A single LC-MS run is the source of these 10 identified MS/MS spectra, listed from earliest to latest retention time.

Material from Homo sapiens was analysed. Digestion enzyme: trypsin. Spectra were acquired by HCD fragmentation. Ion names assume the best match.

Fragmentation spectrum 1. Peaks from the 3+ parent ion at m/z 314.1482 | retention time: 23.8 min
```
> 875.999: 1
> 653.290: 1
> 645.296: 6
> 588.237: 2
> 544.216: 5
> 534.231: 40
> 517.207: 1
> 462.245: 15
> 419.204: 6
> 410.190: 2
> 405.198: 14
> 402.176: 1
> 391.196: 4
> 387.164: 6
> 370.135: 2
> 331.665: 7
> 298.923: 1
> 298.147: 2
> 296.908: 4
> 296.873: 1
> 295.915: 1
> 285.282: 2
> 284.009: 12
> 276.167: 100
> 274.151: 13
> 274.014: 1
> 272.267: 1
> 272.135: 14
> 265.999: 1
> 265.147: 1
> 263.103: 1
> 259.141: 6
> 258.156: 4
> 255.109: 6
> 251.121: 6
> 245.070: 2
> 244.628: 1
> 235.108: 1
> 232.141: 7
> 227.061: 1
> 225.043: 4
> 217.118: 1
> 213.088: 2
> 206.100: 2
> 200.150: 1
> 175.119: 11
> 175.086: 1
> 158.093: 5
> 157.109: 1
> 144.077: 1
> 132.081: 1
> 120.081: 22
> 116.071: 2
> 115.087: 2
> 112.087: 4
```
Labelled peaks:
- 175.119: y1
- 276.167: y2
- 391.196: y3
- 274.151: y4^2
- 331.665: y5^2
- 405.198: y6^2
- 157.109: y1-H2O
- 158.093: y1-NH3
- 258.156: y2-H2O
- 259.141: y2-NH3
- 265.147: y4-H2O^2
- 645.296: y5-NH3
- 251.121: a2
- 235.108: int. FD-CO
- 263.103: int. FD
- 272.135: int. DR
- 387.164: int. DRD
- 419.204: int. FDR
- 534.231: int. FDRD
- 112.087: immonium R-NH3
- 120.081: immonium F
Proposed peptide: MFDRDTR (confidence 0.99)
Measured neutral mass: 939.423 Da

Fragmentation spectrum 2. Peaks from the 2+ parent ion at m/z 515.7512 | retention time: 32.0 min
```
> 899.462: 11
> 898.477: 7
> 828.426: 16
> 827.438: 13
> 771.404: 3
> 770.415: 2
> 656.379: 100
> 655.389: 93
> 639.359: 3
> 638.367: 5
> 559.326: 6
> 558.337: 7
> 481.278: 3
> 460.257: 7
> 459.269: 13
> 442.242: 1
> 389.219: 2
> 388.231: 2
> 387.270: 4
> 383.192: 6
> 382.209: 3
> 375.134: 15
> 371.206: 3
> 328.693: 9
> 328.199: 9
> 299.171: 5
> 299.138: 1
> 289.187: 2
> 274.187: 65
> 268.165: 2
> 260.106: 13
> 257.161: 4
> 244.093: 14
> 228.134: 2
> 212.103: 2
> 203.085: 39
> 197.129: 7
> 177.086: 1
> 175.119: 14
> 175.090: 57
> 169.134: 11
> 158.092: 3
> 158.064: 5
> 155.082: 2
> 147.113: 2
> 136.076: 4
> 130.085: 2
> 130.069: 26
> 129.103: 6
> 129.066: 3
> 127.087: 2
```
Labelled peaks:
- 175.119: y1
- 274.187: y2
- 389.219: y3
- 460.257: y4
- 559.326: y5
- 656.379: y6
- 328.693: y6^2
- 771.404: y7
- 828.426: y8
- 899.462: y9
- 203.085: b2
- 260.106: b3
- 375.134: b4
- 158.092: y1-NH3
- 257.161: y2-NH3
- 371.206: y3-H2O
- 442.242: y4-H2O
- 639.359: y6-NH3
- 175.090: a2
- 129.066: int. AG
- 169.134: int. PV-CO
- 197.129: int. PV
- 244.093: int. AGD
- 268.165: int. PVA
- 383.192: int. DPVA
Proposed peptide: MAGDPVAN(+0.98)VR (confidence 0.99)
Measured neutral mass: 1029.488 Da

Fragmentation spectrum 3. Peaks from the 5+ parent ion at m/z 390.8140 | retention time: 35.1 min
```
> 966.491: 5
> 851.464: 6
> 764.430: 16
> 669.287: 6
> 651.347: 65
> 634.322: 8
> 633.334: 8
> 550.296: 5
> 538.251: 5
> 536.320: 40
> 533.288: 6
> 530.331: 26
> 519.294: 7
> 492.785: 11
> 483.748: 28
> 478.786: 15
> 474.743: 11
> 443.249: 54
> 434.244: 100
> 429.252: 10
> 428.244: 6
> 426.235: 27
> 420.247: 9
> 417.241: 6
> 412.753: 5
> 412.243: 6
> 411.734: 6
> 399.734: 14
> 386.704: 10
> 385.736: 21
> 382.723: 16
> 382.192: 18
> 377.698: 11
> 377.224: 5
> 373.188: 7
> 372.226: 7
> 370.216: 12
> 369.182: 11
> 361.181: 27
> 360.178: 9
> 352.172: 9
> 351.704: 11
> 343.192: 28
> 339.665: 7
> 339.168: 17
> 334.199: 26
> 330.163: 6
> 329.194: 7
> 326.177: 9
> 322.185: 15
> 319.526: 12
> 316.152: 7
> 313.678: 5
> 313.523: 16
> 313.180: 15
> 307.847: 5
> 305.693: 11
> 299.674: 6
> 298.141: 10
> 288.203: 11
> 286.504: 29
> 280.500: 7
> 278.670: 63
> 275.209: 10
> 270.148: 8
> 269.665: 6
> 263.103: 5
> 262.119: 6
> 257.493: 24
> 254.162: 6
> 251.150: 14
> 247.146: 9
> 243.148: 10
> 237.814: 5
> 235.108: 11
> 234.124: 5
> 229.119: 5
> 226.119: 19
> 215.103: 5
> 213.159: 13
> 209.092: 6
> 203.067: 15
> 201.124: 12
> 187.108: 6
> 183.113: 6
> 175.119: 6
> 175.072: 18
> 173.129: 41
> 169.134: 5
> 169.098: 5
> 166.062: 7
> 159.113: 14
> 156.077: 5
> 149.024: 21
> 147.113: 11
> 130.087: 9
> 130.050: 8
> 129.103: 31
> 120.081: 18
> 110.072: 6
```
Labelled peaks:
- 147.113: y1
- 275.209: y2
- 536.320: y4
- 651.347: y5
- 326.177: y5^2
- 764.430: y6
- 382.723: y6^2
- 851.464: y7
- 426.235: y7^2
- 966.491: y8
- 483.748: y8^2
- 533.288: y9^2
- 278.670: b4^2
- 343.192: b5^2
- 399.734: b6^2
- 443.249: b7^2
- 492.785: b8^2
- 550.296: b9^2
- 129.103: y1-H2O
- 130.087: y1-NH3
- 372.226: y3-NH3
- 519.294: y4-NH3
- 634.322: y5-NH3
- 474.743: y8-H2O^2
- 269.665: b4-H2O^2
- 434.244: b7-H2O^2
- 159.113: int. SV-CO
- 169.098: int. SV-H2O
- 173.129: int. IS-CO
- 175.072: int. DS-CO
- 183.113: int. IS-H2O
- 187.108: int. SV
- 201.124: int. IS
- 203.067: int. DS
- 215.103: int. VD
- 229.119: int. LD
- 234.124: int. FN-CO
- 235.108: int. DF-CO
- 243.148: int. NK
- 262.119: int. FN
- 263.103: int. DF
- 298.141: int. DSL-H2O
- 316.152: int. DSL
- 120.081: immonium F
Proposed peptide: RRKDEISVDSLDFNKK (confidence 0.99)
Measured neutral mass: 1949.034 Da

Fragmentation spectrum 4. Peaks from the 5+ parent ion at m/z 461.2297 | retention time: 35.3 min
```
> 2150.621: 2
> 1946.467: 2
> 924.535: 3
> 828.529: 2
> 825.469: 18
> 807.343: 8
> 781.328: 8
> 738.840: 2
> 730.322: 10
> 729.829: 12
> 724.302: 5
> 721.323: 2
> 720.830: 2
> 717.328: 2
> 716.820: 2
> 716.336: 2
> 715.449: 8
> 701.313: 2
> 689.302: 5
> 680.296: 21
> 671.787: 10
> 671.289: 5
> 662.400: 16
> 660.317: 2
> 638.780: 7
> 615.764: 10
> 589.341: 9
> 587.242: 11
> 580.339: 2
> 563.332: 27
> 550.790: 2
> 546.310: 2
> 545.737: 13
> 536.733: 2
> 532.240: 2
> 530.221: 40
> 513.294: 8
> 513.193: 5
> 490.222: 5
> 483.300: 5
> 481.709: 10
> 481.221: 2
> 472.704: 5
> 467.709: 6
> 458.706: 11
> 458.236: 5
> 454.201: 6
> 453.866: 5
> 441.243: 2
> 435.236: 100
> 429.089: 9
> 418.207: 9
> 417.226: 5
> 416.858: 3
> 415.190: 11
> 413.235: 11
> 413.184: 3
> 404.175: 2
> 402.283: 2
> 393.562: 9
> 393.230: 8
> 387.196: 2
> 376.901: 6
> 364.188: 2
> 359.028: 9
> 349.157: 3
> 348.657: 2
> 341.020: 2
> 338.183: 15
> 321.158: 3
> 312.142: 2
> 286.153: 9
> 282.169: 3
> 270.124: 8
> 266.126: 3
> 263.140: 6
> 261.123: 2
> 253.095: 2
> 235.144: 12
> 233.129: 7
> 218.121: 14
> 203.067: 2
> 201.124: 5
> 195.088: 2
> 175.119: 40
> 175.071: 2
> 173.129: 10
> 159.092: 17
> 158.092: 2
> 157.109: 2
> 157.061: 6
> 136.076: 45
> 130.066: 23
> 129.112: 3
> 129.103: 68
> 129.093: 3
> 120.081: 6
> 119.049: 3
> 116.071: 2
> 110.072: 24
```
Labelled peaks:
- 175.119: y1
- 338.183: y2
- 435.236: y3
- 218.121: y3^2
- 563.332: y4
- 282.169: y4^2
- 662.400: y5
- 825.469: y6
- 413.235: y6^2
- 924.535: y7
- 513.294: y8^2
- 286.153: b2
- 415.190: b3
- 530.221: b4
- 587.242: b5
- 724.302: b6
- 413.184: b7^2
- 481.709: b8^2
- 545.737: b9^2
- 638.780: b10^2
- 689.302: b11^2
- 738.840: b12^2
- 157.109: y1-H2O
- 158.092: y1-NH3
- 321.158: y2-NH3
- 417.226: y3-H2O
- 418.207: y3-NH3
- 546.310: y4-NH3
- 513.193: b4-NH3
- 807.343: b7-H2O
- 404.175: b7-H2O^2
- 472.704: b8-H2O^2
- 536.733: b9-H2O^2
- 680.296: b11-H2O^2
- 729.829: b12-H2O^2
- 730.322: b12-NH3^2
- 129.112: a1
- 387.196: a3
- 173.129: int. TV-CO
- 195.088: int. GH
- 201.124: int. TV
- 233.129: int. PY-CO
- 235.144: int. VY-CO
- 261.123: int. PY
- 263.140: int. VY
- 266.126: int. HQ
- 364.188: int. TVY
- 110.072: immonium H
- 136.076: immonium Y
- 159.092: immonium W
Proposed peptide: REEDGHTHQWTVYVKPYR via the M+1 peak (confidence 0.90)
Measured neutral mass: 2301.112 Da (M+1 peak)

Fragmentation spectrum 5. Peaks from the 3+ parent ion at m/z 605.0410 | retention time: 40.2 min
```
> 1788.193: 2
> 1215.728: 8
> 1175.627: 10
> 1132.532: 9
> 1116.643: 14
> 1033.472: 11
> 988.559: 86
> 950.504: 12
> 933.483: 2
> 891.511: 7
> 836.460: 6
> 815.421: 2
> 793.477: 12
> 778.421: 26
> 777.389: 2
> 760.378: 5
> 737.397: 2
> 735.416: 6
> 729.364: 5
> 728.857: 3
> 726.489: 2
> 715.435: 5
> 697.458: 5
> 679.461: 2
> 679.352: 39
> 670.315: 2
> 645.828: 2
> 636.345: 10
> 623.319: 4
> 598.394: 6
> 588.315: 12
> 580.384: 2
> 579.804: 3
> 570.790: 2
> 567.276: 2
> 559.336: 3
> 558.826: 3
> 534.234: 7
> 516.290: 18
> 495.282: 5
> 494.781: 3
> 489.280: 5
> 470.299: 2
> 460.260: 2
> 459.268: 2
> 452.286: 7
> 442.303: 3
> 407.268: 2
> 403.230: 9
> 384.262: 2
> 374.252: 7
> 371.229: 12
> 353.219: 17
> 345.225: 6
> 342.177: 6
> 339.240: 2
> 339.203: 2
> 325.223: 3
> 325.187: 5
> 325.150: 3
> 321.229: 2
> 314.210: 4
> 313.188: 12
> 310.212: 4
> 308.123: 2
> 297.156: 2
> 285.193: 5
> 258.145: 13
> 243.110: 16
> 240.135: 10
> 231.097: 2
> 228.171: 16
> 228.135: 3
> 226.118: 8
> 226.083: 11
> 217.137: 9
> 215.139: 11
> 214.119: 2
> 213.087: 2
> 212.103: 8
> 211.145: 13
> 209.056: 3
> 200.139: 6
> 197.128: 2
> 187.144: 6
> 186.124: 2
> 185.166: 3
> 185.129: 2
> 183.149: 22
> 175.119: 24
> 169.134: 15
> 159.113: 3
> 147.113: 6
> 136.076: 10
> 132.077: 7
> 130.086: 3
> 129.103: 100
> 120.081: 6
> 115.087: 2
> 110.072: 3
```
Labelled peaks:
- 175.119: y1
- 345.225: y3
- 459.268: y4
- 516.290: y5
- 679.352: y6
- 778.421: y7
- 891.511: y8
- 988.559: y9
- 494.781: y9^2
- 558.826: y10^2
- 1215.728: y11
- 715.435: y13^2
- 793.477: y15^2
- 228.171: b2
- 285.193: b3
- 384.262: b4
- 598.394: b6
- 697.458: b7
- 211.145: b2-NH3
- 580.384: b6-H2O
- 240.135: int. GVT-H2O
- 258.145: int. GVT
- 310.212: int. PIV
- 314.210: int. VTI
- 325.223: int. VKP
- 339.240: int. KPI
- 342.177: int. GNVA
- 371.229: int. GVTI
- 442.303: int. TIVK
- 136.076: immonium Y
Proposed peptide: VKGVTIVKPIVYGNVAR (confidence 0.99)
Measured neutral mass: 1812.101 Da

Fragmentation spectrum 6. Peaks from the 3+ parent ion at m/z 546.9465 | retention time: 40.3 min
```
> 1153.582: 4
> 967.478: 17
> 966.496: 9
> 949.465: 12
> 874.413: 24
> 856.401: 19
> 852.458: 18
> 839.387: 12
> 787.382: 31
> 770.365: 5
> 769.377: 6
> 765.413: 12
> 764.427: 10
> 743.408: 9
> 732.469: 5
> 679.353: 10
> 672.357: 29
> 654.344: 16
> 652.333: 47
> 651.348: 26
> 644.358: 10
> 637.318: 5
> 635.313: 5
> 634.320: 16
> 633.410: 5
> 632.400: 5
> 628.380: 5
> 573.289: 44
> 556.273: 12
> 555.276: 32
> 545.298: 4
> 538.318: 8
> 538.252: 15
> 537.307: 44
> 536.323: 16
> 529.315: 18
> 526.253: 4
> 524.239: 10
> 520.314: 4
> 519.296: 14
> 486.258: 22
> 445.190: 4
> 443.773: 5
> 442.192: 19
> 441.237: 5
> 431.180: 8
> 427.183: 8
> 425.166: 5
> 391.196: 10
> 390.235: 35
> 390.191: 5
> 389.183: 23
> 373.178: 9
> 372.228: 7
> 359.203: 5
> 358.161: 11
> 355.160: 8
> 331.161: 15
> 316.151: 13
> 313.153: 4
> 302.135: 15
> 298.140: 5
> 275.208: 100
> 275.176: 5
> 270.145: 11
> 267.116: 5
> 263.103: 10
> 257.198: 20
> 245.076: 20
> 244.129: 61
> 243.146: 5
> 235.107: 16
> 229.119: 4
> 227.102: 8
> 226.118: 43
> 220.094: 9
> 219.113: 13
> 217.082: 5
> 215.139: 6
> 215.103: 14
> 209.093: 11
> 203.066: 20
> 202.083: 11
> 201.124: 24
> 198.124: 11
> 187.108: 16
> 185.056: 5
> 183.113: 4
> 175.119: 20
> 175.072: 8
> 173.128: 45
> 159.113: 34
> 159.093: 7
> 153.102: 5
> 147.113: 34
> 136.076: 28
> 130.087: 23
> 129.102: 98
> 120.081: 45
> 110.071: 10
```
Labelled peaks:
- 147.113: y1
- 275.208: y2
- 390.235: y3
- 537.307: y4
- 652.333: y5
- 765.413: y6
- 852.458: y7
- 967.478: y8
- 1153.582: y10
- 244.129: b2
- 373.178: b3
- 486.258: b4
- 573.289: b5
- 672.357: b6
- 787.382: b7
- 874.413: b8
- 129.102: y1-H2O
- 130.087: y1-NH3
- 257.198: y2-H2O
- 372.228: y3-H2O
- 187.108: y3-NH3^2
- 519.296: y4-H2O
- 634.320: y5-H2O
- 635.313: y5-NH3
- 949.465: y8-H2O
- 226.118: b2-H2O
- 227.102: b2-NH3
- 355.160: b3-H2O
- 555.276: b5-H2O
- 654.344: b6-H2O
- 769.377: b7-H2O
- 770.365: b7-NH3
- 856.401: b8-H2O
- 545.298: a5
- 644.358: a6
- 173.128: int. IS-CO
- 175.072: int. DS-CO
- 183.113: int. IS-H2O
- 185.056: int. DS-H2O
- 201.124: int. IS
- 203.066: int. DS
- 215.103: int. VD
- 217.082: int. DE-CO
- 229.119: int. LD
- 235.107: int. DF-CO
- 245.076: int. DE
- 263.103: int. DF
- 298.140: int. DSL-H2O
- 302.135: int. SVD
- 316.151: int. DSL
- 358.161: int. DEI
- 391.196: int. FN(+0.98)K
- 431.180: int. DSLD
- 120.081: immonium F
Proposed peptide: KDEISVDSLDFN(+0.98)KK (confidence 0.99)
Measured neutral mass: 1637.818 Da

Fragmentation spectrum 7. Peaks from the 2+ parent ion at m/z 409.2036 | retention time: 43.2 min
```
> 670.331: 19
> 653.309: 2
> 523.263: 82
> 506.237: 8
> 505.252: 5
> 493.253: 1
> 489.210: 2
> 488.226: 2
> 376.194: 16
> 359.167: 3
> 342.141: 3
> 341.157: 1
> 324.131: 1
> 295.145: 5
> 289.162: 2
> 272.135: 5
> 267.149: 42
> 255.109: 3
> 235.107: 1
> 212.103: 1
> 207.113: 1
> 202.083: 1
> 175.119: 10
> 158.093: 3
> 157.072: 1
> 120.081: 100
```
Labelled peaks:
- 175.119: y1
- 289.162: y2
- 376.194: y3
- 523.263: y4
- 670.331: y5
- 295.145: b2
- 158.093: y1-NH3
- 272.135: y2-NH3
- 359.167: y3-NH3
- 505.252: y4-H2O
- 506.237: y4-NH3
- 653.309: y5-NH3
- 267.149: a2
- 202.083: int. SN
- 207.113: int. FS-CO
- 235.107: int. FS
- 120.081: immonium F
Proposed peptide: FFFSNR (confidence 0.99)
Measured neutral mass: 816.393 Da

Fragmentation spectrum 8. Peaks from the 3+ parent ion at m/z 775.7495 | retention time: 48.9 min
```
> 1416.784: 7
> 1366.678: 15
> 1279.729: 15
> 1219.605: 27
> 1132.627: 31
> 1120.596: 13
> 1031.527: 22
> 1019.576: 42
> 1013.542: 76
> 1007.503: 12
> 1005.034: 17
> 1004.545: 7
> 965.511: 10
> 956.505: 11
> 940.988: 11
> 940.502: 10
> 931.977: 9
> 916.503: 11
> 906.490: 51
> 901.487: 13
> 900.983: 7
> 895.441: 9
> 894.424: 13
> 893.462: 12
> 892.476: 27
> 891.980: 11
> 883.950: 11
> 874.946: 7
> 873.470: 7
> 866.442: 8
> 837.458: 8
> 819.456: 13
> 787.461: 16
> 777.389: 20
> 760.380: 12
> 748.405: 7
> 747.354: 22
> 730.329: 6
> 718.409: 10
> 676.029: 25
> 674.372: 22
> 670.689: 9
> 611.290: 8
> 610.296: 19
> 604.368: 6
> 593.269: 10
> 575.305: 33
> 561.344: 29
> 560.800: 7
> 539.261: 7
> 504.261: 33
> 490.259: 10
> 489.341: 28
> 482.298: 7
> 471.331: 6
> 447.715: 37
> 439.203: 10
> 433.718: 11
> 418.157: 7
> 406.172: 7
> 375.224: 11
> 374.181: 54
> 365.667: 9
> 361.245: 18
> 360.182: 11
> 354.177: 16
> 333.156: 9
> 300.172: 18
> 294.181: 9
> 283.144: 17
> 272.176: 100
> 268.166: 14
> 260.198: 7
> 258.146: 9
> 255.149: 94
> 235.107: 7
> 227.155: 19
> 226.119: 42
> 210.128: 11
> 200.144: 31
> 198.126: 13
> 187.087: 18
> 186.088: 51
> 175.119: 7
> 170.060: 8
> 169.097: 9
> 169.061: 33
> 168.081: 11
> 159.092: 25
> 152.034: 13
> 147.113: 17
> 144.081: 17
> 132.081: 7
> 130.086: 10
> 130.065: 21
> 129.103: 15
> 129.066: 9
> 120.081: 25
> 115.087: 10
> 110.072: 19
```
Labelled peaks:
- 147.113: y1
- 260.198: y2
- 361.245: y3
- 489.341: y4
- 604.368: y5
- 718.409: y6
- 819.456: y7
- 906.490: y8
- 1019.576: y9
- 1279.729: y11
- 1416.784: y12
- 900.983: y16^2
- 1013.542: y18^2
- 676.029: y18^3
- 300.172: b2
- 129.103: y1-H2O
- 130.086: y1-NH3
- 471.331: y4-H2O
- 891.980: y16-H2O^2
- 892.476: y16-NH3^2
- 956.505: y17-NH3^2
- 1004.545: y18-H2O^2
- 1005.034: y18-NH3^2
- 272.176: a2
- 354.177: int. PQQ
- 418.157: int. STND
- 539.261: int. PQQNA
- 610.296: int. PQQNAA
- 110.072: immonium H
- 120.081: immonium F
- 159.092: immonium W
- 901.487: y16^2 13C
Proposed peptide: WLPQQNAAHFLLSTNDKTIK (confidence 0.99)
Measured neutral mass: 2324.227 Da

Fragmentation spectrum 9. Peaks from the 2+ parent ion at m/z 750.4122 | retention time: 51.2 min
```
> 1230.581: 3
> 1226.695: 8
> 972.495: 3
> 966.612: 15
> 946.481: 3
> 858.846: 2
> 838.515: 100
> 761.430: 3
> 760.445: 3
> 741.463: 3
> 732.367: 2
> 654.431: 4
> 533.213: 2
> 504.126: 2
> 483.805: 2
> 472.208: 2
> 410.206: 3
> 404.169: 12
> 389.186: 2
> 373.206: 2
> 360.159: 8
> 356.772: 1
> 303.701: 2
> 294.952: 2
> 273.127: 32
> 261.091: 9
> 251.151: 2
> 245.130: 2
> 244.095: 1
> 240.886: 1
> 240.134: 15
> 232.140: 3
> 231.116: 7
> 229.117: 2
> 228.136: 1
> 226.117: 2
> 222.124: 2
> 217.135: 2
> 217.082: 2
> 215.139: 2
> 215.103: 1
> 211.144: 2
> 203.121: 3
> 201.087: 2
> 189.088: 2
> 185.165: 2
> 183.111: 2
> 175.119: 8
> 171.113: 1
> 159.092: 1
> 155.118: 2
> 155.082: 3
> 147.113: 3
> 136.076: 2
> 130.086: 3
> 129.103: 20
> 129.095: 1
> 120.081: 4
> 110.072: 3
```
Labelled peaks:
- 175.119: y1
- 232.140: y2
- 654.431: y6
- 741.463: y7
- 838.515: y8
- 966.612: y9
- 483.805: y9^2
- 1226.695: y11
- 203.121: int. VM-CO
- 211.144: int. PL
- 231.116: int. VM
- 261.091: int. ME
- 360.159: int. VME
- 389.186: int. MEK
Proposed peptide: (+43.01)-MVMEKPSPLLVGR (confidence 0.90)
Measured neutral mass: 1498.810 Da

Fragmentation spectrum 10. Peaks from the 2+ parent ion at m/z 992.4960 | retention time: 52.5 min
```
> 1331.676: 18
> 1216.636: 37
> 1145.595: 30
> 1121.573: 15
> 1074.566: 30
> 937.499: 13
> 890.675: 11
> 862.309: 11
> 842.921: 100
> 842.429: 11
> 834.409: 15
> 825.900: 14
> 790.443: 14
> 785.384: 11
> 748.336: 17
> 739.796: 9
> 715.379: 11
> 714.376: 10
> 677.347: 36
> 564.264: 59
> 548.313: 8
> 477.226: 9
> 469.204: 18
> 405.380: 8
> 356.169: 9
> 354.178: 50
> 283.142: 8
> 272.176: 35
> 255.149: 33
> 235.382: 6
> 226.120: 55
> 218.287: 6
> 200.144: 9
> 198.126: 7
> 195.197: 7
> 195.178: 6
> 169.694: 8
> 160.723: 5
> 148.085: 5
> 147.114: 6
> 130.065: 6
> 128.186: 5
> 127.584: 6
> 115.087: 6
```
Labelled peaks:
- 147.114: y1
- 477.226: y4
- 564.264: y5
- 677.347: y6
- 790.443: y7
- 937.499: y8
- 1074.566: y9
- 1145.595: y10
- 1216.636: y11
- 1331.676: y12
- 842.921: y15^2
- 785.384: y14-H2O^2
- 834.409: y15-NH3^2
- 272.176: a2
- 198.126: int. PQ-CO
- 226.120: int. PQ
- 354.178: int. PQQ
- 469.204: int. PQQN(+0.98)
Proposed peptide: WLPQQN(+0.98)AAHFLLSTNDK (confidence 0.98)
Measured neutral mass: 1982.977 Da